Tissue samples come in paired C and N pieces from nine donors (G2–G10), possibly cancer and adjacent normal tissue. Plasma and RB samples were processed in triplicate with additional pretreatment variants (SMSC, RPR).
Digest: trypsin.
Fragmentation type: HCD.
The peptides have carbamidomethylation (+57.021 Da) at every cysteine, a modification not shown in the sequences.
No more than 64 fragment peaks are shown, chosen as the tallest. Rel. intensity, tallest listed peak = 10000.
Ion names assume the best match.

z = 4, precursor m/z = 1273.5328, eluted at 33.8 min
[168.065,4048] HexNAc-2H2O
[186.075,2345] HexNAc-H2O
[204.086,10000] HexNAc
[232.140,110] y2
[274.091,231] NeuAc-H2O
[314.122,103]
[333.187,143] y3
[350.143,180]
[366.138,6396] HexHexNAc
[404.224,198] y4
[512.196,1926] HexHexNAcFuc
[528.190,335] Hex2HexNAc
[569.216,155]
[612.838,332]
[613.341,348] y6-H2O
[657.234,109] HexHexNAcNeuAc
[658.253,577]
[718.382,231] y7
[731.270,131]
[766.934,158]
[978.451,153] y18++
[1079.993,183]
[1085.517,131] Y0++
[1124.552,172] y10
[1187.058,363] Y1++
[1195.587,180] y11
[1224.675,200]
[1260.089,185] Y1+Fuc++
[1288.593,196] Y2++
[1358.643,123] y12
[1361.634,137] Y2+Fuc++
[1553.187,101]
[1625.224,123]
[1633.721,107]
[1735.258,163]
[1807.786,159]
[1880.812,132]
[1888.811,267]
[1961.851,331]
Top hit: ITPNNNGTYACFVSNLATGR, glycosylated (about 2920 Da of glycan, composition uncertain), taking the precursor as the M+1 isotope peak
Match confidence: 90%
Other candidates: none